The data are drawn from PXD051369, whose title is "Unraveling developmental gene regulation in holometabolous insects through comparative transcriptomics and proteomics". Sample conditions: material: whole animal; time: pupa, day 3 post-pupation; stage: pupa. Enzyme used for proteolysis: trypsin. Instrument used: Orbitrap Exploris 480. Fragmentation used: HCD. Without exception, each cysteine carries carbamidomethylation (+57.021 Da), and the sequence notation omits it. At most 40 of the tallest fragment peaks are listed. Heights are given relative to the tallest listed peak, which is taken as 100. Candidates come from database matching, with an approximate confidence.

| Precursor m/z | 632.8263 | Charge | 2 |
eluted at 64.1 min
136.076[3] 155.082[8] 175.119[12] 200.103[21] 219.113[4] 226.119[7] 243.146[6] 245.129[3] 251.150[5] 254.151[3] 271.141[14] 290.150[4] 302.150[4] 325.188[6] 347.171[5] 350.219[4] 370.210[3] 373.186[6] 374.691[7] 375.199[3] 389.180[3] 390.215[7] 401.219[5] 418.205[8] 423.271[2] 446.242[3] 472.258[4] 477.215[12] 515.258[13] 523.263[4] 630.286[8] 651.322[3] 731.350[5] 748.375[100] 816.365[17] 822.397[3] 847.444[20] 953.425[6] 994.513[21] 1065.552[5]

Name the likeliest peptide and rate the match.
GAAAFVPQYAGGR [0.99]

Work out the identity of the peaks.
imm(Y) (136.076) | y(1)+ (175.119) | b(3)+ (200.103) | int AF (219.113) | int PQ (226.119) | a(4)+ (243.146) | b(4)+ (271.141) | int AAF (290.150) | int VPQ (325.188) | y(7)++ (374.691) | int PQY (389.180) | a(5)+ (390.215) | b(5)+ (418.205) | int FVPQ (472.258) | y(5)+ (523.263) | y(6)+ (651.322) | y(7)-NH3+ (731.350) | y(7)+ (748.375) | y(8)+ (847.444) | y(9)+ (994.513) | y(10)+ (1065.552)
Likely co-fragmented peptide: ISIHWDGPADR (2+, m/z 633.82): y(5)+ (515.258) | y(6)+ (630.286) | y(7)+ (816.365) | y(8)+ (953.425)